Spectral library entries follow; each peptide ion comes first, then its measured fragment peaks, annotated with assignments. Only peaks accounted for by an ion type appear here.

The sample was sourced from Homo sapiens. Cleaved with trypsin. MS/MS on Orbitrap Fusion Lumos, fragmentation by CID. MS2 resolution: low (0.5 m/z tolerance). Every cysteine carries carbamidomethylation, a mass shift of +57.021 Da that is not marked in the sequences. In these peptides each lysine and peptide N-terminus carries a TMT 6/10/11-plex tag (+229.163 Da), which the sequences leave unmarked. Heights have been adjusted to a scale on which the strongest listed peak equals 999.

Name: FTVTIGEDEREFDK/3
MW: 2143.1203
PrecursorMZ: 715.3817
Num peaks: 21
376.30 233 y1
462.56 164 y5++
478.33 27 b2
491.37 51 y2
527.11 999 y6++
577.38 50 b3
578.33 17 b3 iso1
638.43 60 y3
639.44 24 y3 iso1
677.47 68 y9++
678.46 81 b4
679.48 29 b4 iso1
767.52 50 y4
773.49 24 b5-H2O
791.56 46 b5
848.65 21 b6
884.85 153 y13++ or b13++
977.67 47 b7
978.61 35 b7 iso1
1092.67 247 b8
1221.69 16 b9
Confidence in the match: 99%

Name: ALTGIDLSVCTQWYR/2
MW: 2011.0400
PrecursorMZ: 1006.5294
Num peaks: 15
301.16 99 b1
414.35 255 b2
515.41 229 b3
572.46 238 b4
685.50 214 b5
800.55 999 b6
801.52 572 b6 iso1
913.64 341 b7 or y6
982.78 158 b8-H2O
1081.77 120 b9-H2O
1099.66 326 y8 or b9
1212.71 589 y9
1327.69 239 y10
1497.81 174 y12
1598.84 152 y13
Confidence in the match: 99%

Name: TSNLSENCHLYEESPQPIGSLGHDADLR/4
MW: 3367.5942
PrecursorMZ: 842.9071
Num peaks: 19
288.24 530 y2
589.36 72 y5
626.15 373 y12++
636.80 228 b9++
693.73 576 b10++ or y19-H2O+++
726.39 116 y6
775.23 421 b11++
782.05 142 y15++
783.43 439 y7
784.42 211 y7 iso1
861.47 79 b6
904.26 404 b13++
947.81 703 b14++
992.82 385 y18++
1040.59 309 y10
1041.63 245 y10 iso1
1060.35 999 b16++
1250.71 273 y12
1251.73 235 y12 iso1
Confidence in the match: 99%